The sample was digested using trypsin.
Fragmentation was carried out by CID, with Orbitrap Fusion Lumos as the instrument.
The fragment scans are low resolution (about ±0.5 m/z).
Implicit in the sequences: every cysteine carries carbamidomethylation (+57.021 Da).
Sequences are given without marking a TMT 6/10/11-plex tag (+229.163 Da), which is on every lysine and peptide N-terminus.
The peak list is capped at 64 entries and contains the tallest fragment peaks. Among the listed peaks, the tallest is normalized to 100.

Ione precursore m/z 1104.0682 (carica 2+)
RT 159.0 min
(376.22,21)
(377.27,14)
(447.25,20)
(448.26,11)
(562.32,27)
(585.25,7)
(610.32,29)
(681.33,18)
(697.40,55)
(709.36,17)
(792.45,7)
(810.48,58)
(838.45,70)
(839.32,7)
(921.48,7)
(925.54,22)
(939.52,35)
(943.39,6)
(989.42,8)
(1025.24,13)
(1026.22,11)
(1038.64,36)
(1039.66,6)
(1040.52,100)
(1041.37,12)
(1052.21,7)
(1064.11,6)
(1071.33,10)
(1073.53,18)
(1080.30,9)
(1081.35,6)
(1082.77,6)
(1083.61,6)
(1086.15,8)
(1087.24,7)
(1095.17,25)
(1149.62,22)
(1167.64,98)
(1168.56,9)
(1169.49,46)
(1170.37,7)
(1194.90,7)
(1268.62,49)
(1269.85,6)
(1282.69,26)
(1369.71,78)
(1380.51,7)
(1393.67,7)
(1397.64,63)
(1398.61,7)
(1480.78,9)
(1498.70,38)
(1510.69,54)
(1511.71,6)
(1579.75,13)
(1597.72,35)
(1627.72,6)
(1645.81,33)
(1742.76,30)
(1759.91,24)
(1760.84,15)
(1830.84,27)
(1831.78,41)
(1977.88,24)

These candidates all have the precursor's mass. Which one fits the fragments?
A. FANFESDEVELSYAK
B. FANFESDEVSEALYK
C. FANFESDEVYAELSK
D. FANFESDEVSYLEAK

Option: A; peptide: FANFESDEVELSYAK. Matched b and y fragment ions: 27 for A, 20 for B, 20 for C and 22 for D.

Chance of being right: 99%
Labelled peaks: y1 (376.22), b1 (377.27), y2 (447.25), b2 (448.26), b3 (562.32), y3 (610.32), a4 (681.33), y4 (697.40), b4 (709.36), y5-H2O (792.45), y5 (810.48), b5 (838.45), b5 13C (839.32), y6-H2O (921.48), b6 (925.54), y6 (939.52), y7 (1038.64), y7 13C (1039.66), b7 (1040.52), b7 13C (1041.37), precursor-H2O 2+ (1095.17), y8-H2O (1149.62), y8 (1167.64), y8 13C (1168.56), b8 (1169.49), b8 13C (1170.37), b9 (1268.62), y9 (1282.69), y10 (1369.71), b10-NH3 (1380.51), b10 (1397.64), b10 13C (1398.61), y11-H2O (1480.78), y11 (1498.70), b11 (1510.69), b11 13C (1511.71), b12-H2O (1579.75), b12 (1597.72), y12-H2O (1627.72), y12 (1645.81), b13-H2O (1742.76), y13 (1759.91), b13 (1760.84), y14 (1830.84), b14 (1831.78)